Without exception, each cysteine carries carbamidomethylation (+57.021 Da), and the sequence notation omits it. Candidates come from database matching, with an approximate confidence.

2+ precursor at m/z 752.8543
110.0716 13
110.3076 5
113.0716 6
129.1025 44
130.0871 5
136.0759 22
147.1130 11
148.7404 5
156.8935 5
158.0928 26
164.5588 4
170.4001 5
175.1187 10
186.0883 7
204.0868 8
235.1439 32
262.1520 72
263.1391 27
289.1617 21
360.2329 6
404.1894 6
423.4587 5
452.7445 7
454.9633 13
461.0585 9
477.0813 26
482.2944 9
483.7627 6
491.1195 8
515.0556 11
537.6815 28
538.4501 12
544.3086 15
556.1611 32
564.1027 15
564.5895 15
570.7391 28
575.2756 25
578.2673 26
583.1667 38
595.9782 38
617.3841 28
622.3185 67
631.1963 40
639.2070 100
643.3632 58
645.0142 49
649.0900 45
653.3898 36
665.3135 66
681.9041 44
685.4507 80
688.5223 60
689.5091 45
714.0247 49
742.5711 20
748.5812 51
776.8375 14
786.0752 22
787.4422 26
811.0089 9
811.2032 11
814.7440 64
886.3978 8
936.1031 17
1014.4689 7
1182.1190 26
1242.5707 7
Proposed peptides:
1) YVVEQSHSPTDSR (90%)
Molecular formula: C63H97N19O24 | Precursor error: -0.9 ppm | Intensity explained: 14% | Bond coverage: 6 of 12 | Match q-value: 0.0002 | Taxon: Trypanosoma brucei | Order not fixed by the main ion series: Y1-V2, V3-E4, S6-S8, P9-D11
What each peak is:
110.0716 → immonium H
136.0759 → immonium Y
158.0928 → y1-NH3
175.1187 → y1
235.1439 → a2
262.1520 → y2
263.1391 → b2
575.2756 → y5
886.3978 → y8
1014.4689 → y9
1242.5707 → y11

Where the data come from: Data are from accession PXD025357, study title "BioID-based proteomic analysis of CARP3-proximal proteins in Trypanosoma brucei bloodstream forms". Sampled organism(s): Trypanosoma brucei. The sample: material: cells; time: bloodstream form. The protein sample was treated with trypsin for digestion. Tandem mass spectra were obtained on Q Exactive. Note that fragments of known charge are reported as if singly charged.